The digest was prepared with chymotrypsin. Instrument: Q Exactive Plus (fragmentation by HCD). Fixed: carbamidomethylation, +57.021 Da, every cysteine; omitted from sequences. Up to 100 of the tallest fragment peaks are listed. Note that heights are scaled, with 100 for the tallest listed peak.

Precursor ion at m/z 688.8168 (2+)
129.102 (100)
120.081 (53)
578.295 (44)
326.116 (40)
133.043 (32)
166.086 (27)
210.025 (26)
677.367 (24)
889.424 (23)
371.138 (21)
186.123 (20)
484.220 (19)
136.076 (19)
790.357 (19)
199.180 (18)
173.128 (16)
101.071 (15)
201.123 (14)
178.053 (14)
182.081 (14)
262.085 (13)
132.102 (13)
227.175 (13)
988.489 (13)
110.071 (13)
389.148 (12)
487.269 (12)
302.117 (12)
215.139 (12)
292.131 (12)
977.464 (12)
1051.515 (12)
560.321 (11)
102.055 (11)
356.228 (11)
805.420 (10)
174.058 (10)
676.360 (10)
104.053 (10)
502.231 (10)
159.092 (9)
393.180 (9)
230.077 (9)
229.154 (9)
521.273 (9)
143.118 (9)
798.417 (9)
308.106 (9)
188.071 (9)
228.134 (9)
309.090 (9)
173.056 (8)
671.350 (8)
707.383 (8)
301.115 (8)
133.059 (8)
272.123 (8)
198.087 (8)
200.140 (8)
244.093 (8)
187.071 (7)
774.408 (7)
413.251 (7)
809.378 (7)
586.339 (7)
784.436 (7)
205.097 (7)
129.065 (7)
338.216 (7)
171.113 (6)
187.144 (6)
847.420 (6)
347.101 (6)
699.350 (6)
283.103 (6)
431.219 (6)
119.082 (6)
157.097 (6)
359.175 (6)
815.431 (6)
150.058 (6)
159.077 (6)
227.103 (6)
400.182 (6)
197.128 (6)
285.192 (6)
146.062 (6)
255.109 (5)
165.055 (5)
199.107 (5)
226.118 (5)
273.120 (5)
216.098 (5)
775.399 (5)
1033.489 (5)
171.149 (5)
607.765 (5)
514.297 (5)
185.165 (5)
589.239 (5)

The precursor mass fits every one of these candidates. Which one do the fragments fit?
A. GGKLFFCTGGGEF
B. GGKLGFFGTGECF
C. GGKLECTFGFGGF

GGKLGFFGTGECF, choice B.

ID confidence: very high, 99%
Assigned peaks: 166.09 (y1+); 326.12 (y2+); 356.23 (b4+); 413.25 (b5+); 560.32 (b6+); 707.38 (b7+); 1051.52 (b11+); 308.11 (y2-H2O+); 226.12 (b3-NH3+); 338.22 (b4-H2O+); 102.06 (imm. E); 120.08 (imm. F); 133.04 (imm. C(cam))